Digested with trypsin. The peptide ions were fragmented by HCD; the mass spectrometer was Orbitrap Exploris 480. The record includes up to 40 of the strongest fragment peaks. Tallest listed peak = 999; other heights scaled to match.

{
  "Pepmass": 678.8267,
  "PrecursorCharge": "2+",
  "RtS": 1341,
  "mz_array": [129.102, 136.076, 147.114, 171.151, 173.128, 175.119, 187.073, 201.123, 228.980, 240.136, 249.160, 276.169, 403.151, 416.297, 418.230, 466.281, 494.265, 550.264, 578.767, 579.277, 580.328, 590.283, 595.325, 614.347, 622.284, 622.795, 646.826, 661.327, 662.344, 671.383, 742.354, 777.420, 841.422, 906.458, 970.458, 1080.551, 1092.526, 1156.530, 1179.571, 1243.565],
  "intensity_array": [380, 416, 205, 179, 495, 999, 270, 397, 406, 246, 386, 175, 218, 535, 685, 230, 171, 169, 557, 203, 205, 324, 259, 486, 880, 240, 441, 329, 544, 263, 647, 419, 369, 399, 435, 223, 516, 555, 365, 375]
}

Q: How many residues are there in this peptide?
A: 11 amino acid residues.

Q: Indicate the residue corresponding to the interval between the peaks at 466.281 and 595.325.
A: With a residue mass of 129.043, glutamate (E) matches the gap of 129.044.

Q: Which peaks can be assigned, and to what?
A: 175.119 [y1 +R], 466.281 [y3 +YK], 595.325 [y4 +E], 742.354 [y5 +M[+15.9949]], 841.422 [y6 +V], 970.458 [y7 +E], 550.264 [y8++ +E], 1156.530 [y9 +G], 578.767 [y9++], 1243.565 [y10 +S], 622.284 [y10++], 201.123 [b2 +LS], 777.420 [y6-CH4SO], 1092.526 [y9-CH4SO], 1179.571 [y10-CH4SO], 590.283 [y10-CH4SO++], 240.136 [b3-H2O], 173.128 [a2], 646.826 [precursor-CH4SO++], 187.073 [internal GE], 136.076 [immonium Y]

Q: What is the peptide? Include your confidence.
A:
1. LSGEEVM[+15.9949]EYKR (99%)